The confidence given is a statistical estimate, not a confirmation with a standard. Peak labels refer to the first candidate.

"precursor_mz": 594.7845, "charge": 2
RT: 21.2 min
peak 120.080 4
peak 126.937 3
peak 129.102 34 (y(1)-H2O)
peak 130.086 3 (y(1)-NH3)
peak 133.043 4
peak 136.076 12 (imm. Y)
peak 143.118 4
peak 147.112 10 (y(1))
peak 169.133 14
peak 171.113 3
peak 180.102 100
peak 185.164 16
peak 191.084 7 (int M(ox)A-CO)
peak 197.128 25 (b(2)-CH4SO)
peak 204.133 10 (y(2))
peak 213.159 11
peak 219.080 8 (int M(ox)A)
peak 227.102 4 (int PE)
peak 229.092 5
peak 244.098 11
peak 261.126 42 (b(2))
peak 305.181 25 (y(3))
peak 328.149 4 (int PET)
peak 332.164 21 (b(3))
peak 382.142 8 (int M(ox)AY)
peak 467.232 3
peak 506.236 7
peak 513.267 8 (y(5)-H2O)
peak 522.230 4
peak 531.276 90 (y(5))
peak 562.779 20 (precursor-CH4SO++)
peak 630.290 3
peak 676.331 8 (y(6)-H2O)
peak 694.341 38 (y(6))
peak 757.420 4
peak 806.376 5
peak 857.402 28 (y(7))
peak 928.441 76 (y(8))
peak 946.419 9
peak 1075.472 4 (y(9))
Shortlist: {"LM(ox)AYYPETGK": 0.99}
Formula: C54H81N11O17S; Precursor error: +1.0 ppm; Matched intensity: 70%; Cleavages seen: 8 of 9; Measured neutral mass: 1187.554 Da

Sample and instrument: The digestion used trypsin. Fragmented by HCD.